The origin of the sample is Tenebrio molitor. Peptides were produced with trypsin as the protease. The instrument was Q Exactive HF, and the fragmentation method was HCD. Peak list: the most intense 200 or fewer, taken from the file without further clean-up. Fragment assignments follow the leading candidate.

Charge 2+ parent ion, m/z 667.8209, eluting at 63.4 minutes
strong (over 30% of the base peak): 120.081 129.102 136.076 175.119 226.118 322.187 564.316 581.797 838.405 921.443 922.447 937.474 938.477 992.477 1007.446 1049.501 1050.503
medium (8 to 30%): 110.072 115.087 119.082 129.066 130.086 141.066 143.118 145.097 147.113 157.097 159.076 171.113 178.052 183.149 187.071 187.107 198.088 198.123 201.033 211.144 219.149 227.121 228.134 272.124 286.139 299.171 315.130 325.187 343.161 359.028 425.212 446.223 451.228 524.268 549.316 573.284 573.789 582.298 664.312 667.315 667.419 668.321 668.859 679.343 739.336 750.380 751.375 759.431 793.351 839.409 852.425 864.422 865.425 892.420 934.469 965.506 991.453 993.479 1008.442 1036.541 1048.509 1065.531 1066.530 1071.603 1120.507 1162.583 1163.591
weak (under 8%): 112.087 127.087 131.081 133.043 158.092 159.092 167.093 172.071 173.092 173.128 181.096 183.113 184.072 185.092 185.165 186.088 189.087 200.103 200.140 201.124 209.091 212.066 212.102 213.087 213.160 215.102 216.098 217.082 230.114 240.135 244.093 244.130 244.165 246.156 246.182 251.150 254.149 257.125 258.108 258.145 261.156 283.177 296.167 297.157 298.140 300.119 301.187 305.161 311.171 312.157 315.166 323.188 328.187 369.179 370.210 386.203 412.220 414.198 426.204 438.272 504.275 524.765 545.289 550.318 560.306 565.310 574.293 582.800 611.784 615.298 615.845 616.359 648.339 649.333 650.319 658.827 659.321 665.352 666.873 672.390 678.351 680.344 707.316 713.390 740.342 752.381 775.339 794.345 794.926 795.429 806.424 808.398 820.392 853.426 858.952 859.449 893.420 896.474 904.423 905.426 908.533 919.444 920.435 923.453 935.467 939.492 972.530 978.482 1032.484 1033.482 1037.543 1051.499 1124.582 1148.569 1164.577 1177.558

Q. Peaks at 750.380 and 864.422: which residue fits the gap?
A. Taking the difference yields 114.042, in agreement with asparagine (N), residue mass 114.043.

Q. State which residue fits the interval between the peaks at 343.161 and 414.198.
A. Delta = 71.037; match: alanine (A) (residue mass 71.037).

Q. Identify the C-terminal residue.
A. Arginine, symbol R.

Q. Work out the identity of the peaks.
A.
m/z 175.119: y1
m/z 322.187: y2
m/z 451.228: y3
m/z 564.316: y4
m/z 679.343: y5
m/z 750.380: y6
m/z 864.422: y7
m/z 921.443: y8
m/z 992.477: y9
m/z 1049.501: y10
m/z 1148.569: y11
m/z 187.071: b2
m/z 286.139: b3
m/z 343.161: b4
m/z 414.198: b5
m/z 158.092: y1-NH3
m/z 305.161: y2-NH3
m/z 904.423: y8-NH3
m/z 1032.484: y10-NH3
m/z 159.076: a2
m/z 258.145: a3
m/z 315.166: a4
m/z 386.203: a5
m/z 186.088: int. GAG
m/z 228.134: int. VGA
m/z 272.124: int. DVG
m/z 112.087: immonium R-NH3
m/z 120.081: immonium F
m/z 323.188: y2 isotope
m/z 680.344: y5 isotope
m/z 865.425: y7 isotope
m/z 905.426: y8-NH3 isotope
m/z 922.447: y8 isotope
m/z 923.453: y8 2nd isotope
m/z 993.479: y9 isotope
m/z 1033.482: y10-NH3 isotope
m/z 1050.503: y10 isotope
m/z 1051.499: y10 2nd isotope

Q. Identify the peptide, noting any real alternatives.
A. ADVGAGNADLEFR
Confidence: 99%
Alternatives: none close

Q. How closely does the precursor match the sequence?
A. theoretical_mz=667.8204; error=+0.8 ppm.

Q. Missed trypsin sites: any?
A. Missed cleavages: none.

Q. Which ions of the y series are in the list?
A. y1, y2, y3, y4, y5, y6, y7, y8, y9, y10 and y11.